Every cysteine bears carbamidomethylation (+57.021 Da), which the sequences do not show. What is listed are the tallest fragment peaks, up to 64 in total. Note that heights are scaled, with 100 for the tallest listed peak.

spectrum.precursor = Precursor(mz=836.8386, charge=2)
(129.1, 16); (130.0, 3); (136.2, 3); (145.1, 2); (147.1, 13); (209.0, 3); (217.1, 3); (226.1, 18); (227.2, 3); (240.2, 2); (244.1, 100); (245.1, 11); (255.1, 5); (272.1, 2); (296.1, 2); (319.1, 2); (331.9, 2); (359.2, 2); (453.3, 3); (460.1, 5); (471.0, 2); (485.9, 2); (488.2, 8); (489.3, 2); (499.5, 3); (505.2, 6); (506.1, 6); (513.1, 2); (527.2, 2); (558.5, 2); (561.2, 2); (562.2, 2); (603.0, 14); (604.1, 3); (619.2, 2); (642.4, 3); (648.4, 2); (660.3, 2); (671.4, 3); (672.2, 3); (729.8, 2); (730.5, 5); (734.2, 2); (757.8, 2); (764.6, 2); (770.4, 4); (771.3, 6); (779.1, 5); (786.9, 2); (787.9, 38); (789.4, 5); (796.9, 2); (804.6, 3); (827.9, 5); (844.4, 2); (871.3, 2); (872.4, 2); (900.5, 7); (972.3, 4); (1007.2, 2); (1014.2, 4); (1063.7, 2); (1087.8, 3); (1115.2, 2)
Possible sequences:
1. DRSEN(+0.98)S(+79.97)VENTTDPK (confidence 99%)
Error: +0.1 ppm | Matched intensity: 65% | Measured neutral mass: 1671.663 Da | Stretches of unproven order: D1-R2, S3-E4, S6-N9, T10-P13
Ions assigned:
y1 147.1
y5 561.2
b2 272.1
b4 488.2
b5 603.0
y1-18 129.1
y2-18 226.1
y9-98 972.3
b2-17 255.1
b4-17 471.0
b7-98 771.3
b8-98 900.5
b9-98 1014.2
y2 or a2 244.1
precursor-98(2+) 787.9
precursor-18(2+) 827.9
b4 13C 489.3
b5 13C 604.1

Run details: Species of origin: Plasmodium berghei anka. Sample details: strain: ANKA. Expect fragment mass errors of up to 0.5 m/z.